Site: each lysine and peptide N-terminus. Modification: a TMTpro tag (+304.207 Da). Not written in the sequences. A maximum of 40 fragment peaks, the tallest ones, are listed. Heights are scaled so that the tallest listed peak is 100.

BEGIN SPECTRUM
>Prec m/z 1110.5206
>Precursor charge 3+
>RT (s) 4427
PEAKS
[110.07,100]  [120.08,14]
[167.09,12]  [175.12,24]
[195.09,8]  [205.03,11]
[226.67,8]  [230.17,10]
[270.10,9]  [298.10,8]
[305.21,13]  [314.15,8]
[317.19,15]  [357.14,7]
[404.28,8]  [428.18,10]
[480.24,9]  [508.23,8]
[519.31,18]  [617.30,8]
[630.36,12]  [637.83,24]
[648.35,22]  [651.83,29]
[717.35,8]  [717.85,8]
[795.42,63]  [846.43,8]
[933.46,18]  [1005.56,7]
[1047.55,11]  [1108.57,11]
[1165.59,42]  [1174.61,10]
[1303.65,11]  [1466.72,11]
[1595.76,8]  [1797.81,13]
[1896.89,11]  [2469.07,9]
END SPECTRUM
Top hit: VDEFPLCGHMVSDEYEQLSSEALEAAR
Match probability: 99%
Other possibilities: none found
PTMs: only the fixed ones
Formula: C137[13C]7H222N34[15N]2O50S2
Error: -4.6 ppm
Bonds covered: 19 of 26
Protein match: Large ribosomal subunit protein uL16 (RPL10, P27635)
Position in protein: 43-69
Measured neutral mass: 3328.540 Da
Stretches of unproven order: P5-L6, S12-D13, Q17-L18, S20-E21, A22-E24
Identified fragments:
mz,ion
110.07,immonium H
120.08,immonium F
167.09,internal GH-CO
175.12,y1
195.09,internal GH
298.10,internal CGH
305.21,whole tag
314.15,internal PLC
317.19,y3
404.28,b1
508.23,internal PLCGH
519.31,b2
630.36,y6
648.35,b3
651.83,b9++
717.35,b10++
717.85,b10++ isotope
795.42,b4
846.43,y8
933.46,y9
1005.56,b6
1108.57,b7
1165.59,b8
1174.61,y11
1303.65,y12
1466.72,y13
1595.76,y14
1797.81,y16
1896.89,y17

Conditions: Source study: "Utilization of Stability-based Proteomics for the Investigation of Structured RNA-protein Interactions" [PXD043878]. Species: Homo sapiens. Sample details: strain: LNCaP; material: nuclear lysate. The digesting enzyme was trypsin. For these measurements the instrument was Orbitrap Exploris 480 and fragmentation was done by HCD.